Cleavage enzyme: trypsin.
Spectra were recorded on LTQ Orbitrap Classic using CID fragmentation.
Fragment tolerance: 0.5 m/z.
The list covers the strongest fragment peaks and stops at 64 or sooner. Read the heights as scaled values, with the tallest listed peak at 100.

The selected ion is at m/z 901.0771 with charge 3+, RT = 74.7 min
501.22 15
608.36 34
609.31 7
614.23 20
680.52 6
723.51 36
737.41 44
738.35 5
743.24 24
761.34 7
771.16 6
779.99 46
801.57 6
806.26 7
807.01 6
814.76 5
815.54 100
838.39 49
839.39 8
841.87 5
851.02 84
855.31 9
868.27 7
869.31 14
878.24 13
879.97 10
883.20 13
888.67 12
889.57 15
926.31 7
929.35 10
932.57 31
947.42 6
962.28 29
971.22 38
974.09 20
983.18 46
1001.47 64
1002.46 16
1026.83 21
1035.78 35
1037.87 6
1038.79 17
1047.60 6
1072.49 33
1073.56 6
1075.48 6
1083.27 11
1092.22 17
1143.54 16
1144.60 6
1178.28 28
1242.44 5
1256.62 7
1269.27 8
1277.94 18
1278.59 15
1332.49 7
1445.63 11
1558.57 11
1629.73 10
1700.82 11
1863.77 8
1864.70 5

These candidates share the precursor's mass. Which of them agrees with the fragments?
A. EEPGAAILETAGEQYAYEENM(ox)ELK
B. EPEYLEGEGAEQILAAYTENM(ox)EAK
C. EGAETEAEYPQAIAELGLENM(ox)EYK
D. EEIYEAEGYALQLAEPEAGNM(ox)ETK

Option B. b and y ions matched to peaks: 2 for A, 21 for B, 0 for C and 0 for D.

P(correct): 0.99
Annotation: 501.22 is b4-H2O or y8++ | 608.36 is y5 | 609.31 is y5 isotope | 614.23 is b5-H2O | 723.51 is b13++ | 737.41 is y6 | 738.35 is y6 isotope | 761.34 is b6 | 779.99 is b14++ | 815.54 is b15++ | 838.39 is y7 | 839.39 is y7 isotope | 841.87 is b16-H2O++ | 851.02 is b16++ | 878.24 is y16++ | 929.35 is b8-H2O | 932.57 is b17++ | 947.42 is b8 | 971.22 is y18++ | 974.09 is b18-H2O++ | 983.18 is b18++ | 1001.47 is y8 | 1002.46 is y8 isotope | 1035.78 is y19++ | 1038.79 is b19-H2O++ | 1072.49 is y9 | 1073.56 is y9 isotope | 1075.48 is b10 | 1083.27 is y20-H2O++ | 1092.22 is y20++ | 1143.54 is y10 | 1144.60 is y10 isotope | 1178.28 is b21++ | 1242.44 is b22++ | 1256.62 is y11 | 1269.27 is b23-H2O++ | 1332.49 is b12 | 1445.63 is b13 | 1629.73 is b15 | 1700.82 is b16 | 1863.77 is b17 | 1864.70 is b17 isotope